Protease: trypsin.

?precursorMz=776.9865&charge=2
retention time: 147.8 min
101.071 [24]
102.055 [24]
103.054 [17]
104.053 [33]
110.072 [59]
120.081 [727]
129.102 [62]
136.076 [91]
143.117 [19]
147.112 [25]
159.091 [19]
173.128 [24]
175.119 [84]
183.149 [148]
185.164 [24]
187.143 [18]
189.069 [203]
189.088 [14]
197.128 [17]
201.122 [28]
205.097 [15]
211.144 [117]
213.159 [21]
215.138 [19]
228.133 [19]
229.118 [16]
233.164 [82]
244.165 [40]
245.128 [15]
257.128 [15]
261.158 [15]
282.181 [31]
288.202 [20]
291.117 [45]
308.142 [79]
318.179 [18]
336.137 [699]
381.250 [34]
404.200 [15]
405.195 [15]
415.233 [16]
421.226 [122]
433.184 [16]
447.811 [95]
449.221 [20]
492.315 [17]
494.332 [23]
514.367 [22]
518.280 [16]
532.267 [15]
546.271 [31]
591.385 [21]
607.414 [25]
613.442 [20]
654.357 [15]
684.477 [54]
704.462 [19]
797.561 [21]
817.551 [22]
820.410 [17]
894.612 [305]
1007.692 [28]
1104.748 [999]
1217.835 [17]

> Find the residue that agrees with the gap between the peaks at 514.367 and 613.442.
A gap of 99.075 fits valine (V), residue mass 99.068.

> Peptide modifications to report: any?
None.

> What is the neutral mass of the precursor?
The expression (m/z − 1.00728) × 2 evaluates to 1551.958 Da.

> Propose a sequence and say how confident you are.
- MGFIPLPLAVLLIR, 99%

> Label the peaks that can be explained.
175.119 y1+
288.202 y2+
514.367 y4+
613.442 y5+
684.477 y6+
797.561 y7+
894.612 y8+
447.811 y8++
1007.692 y9+
1104.748 y10+
1217.835 y11+
189.069 b2+
336.137 b3+
449.221 b4+
546.271 b5+
308.142 a3+
421.226 a4+
518.280 a5+
183.149 int. IP-CO
185.164 int. VL-CO
205.097 int. GF
211.144 int. IP
213.159 int. VL
233.164 int. FI-CO
261.158 int. FI
282.181 int. PLA
318.179 int. GFI
381.250 int. PLAV
415.233 int. GFIP
492.315 int. PLPLA
494.332 int. PLAVL
591.385 int. PLPLAV
607.414 int. PLAVLL
104.053 imm. M
120.081 imm. F

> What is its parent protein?
Transmembrane anterior posterior transformation protein 1 (Tapt1, Q4VBD2), residues 399 to 412.

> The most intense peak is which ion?
Assignment for m/z 1104.748: y10+, i.e. the last 10 residues (PLPLAVLLIR), charge 1+.